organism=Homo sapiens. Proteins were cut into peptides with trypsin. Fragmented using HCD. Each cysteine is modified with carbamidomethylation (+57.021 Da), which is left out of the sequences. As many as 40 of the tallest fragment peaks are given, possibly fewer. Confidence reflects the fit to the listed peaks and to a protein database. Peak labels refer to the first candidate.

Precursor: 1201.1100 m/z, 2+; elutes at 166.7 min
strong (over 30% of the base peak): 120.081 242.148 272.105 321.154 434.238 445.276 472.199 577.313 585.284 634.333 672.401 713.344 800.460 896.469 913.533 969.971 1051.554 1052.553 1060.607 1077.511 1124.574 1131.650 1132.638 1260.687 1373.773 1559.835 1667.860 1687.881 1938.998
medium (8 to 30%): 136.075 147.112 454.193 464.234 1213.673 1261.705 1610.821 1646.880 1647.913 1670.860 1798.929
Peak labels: y1+ +K (147.112), y4+ +NLA (445.276), y6+ +NL (672.401), y7+ +Q (800.460), y8+ +I (913.533), y9+ +F (1060.607), y10+ +A (1131.650), y11+ +E (1260.687), y12+ +L (1373.773), y14+ +GE (1559.835), y15+ +Q (1687.881), b3+ +GAI (242.148), b5+ +DD (472.199), b6+ +L (585.284), b7+ +Q (713.344), y15-NH3+ (1670.860), y16-NH3+ (1798.929), b5-H2O+ (454.193), imm(F) (120.081)
Plausible peptides:
1. GAIDDLQQGELEAFIQNLNLAK via the M+1 peak - 75%
2. GAIDDLQ[Deamidated]QGELEAFIQNLNLAK - 10%
3. anything else - 15%
Neutral mass: 2400.205 Da (M+1 peak)